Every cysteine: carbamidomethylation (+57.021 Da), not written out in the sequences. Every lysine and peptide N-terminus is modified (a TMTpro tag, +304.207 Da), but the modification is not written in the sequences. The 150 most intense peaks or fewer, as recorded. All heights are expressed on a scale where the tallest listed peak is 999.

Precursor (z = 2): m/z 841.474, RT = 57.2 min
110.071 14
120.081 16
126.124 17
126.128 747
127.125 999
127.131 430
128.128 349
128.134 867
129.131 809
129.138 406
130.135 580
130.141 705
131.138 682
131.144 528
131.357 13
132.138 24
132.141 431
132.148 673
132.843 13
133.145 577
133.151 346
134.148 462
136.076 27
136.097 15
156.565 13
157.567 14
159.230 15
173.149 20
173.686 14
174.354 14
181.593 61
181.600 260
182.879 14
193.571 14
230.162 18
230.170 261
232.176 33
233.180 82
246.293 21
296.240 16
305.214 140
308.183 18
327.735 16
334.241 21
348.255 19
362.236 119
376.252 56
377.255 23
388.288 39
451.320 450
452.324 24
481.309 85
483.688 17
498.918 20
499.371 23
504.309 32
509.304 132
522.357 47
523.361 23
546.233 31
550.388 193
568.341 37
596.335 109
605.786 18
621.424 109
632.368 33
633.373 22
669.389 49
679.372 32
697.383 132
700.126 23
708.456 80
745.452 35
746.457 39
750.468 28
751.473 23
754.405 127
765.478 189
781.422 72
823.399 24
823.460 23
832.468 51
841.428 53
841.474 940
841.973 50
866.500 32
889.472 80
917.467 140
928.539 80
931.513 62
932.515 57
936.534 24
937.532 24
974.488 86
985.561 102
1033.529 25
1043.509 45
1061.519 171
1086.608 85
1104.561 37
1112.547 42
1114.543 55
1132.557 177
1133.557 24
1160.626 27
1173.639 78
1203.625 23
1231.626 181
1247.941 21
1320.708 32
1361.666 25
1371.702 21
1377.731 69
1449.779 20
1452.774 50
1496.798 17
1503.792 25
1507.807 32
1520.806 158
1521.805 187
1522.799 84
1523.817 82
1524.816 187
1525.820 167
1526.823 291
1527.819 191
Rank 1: GFSTGYGSAVK (almost certain)
Elemental formula: C64[13C]14H122N14[15N]4O22 | Theoretical neutral mass: 1680.9332 Da | Matched intensity: 80% | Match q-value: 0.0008 | Precursor neutral mass: 1680.933 Da
What each peak is: 120.081 -> imm. F; 126.124 -> reporter ion; 126.128 -> reporter ion; 127.125 -> reporter ion; 127.131 -> reporter ion; 128.128 -> reporter ion; 128.134 -> reporter ion; 129.131 -> reporter ion; 129.138 -> reporter ion; 130.135 -> reporter ion; 130.141 -> reporter ion; 131.138 -> reporter ion; 131.144 -> reporter ion; 132.138 -> reporter ion; 132.141 -> reporter ion; 132.148 -> reporter ion; 133.145 -> reporter ion; 133.151 -> reporter ion; 134.148 -> reporter ion; 136.076 -> imm. Y; 305.214 -> whole tag; 334.241 -> a1; 362.236 -> b1; 451.320 -> y1; 452.324 -> y1 M+1; 481.309 -> a2; 509.304 -> b2; 550.388 -> y2; 568.341 -> a3; 596.335 -> b3; 621.424 -> y3; 669.389 -> a4; 679.372 -> b4-H2O; 697.383 -> b4; 708.456 -> y4; 754.405 -> b5; 765.478 -> y5; 832.468 -> precursor-H2O(2+); 841.474 -> precursor(2+); 841.973 -> precursor(2+) M+1; 889.472 -> a6; 917.467 -> b6; 928.539 -> y6; 974.488 -> b7; 985.561 -> y7; 1033.529 -> a8; 1043.509 -> b8-H2O; 1061.519 -> b8; 1086.608 -> y8; 1104.561 -> a9; 1114.543 -> b9-H2O; 1132.557 -> b9; 1133.557 -> b9 M+1; 1173.639 -> y9; 1203.625 -> a10; 1231.626 -> b10; 1320.708 -> y10

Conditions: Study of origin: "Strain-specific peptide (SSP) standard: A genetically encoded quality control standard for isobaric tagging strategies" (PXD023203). The sample material stems from Mus musculus. Conditions of this sample: material: liver; mixed channels: liver from 8 mouse strains (129S1/SvImJ, A/J, C57BL/6J, CAST/EiJ, NOD/ShiLtJ, NZO/HlLtJ, PWK/PhJ, WSB/EiJ). Enzyme: trypsin. Acquisition: HCD on Orbitrap Eclipse.